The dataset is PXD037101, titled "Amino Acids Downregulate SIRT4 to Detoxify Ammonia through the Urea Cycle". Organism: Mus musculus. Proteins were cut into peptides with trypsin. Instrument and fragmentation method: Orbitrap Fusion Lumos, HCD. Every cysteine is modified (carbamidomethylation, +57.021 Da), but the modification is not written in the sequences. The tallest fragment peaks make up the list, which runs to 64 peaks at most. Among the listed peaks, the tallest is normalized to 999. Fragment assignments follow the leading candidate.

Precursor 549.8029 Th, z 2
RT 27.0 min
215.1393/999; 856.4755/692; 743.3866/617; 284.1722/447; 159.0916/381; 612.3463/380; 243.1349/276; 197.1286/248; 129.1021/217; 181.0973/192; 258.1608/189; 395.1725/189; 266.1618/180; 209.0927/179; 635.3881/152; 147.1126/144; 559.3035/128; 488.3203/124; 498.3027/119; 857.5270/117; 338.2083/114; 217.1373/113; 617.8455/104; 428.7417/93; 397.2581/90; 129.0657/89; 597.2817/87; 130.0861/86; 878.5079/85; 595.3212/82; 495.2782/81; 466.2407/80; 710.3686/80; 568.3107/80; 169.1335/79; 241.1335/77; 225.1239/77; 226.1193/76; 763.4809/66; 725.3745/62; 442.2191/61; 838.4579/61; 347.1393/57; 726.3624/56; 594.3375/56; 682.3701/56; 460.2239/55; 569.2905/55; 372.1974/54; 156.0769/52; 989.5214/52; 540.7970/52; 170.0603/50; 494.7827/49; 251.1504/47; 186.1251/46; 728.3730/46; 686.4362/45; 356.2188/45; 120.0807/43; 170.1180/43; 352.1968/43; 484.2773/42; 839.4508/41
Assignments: {"y1+": 147.1126, "y2+": 284.1722, "y3+": 397.2581, "y4+": 498.3027, "y5+": 612.3463, "y6+": 743.3866, "y6++": 372.1974, "y7+": 856.4755, "y7++": 428.7417, "b2+": 243.1349, "b3+": 356.2188, "y1-H2O+": 129.1021, "y1-NH3+": 130.0861, "y2-H2O+": 266.1618, "y5-H2O+": 594.3375, "y5-NH3+": 595.3212, "y6-H2O+": 725.3745, "y6-NH3+": 726.3624, "y7-H2O+": 838.4579, "y7-NH3+": 839.4508, "b2-H2O+": 225.1239, "b3-H2O+": 338.2083, "a2+": 215.1393, "precursor-H2O++": 540.7970, "internal LH": 251.1504, "internal MNT": 347.1393, "internal TLH": 352.1968, "internal LMNT": 460.2239, "internal NTLH": 466.2407}
First choice: EILMNTLHK (near certain, 99%)
PTMs: none
Calculated monoisotopic mass: 1097.5903 Da
Intensity explained: 60%
Bonds covered: 7 of 8
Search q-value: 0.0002
Protein's organism: Mus musculus
Precursor neutral mass: 1097.591 Da
Order taken from the database: E1-I2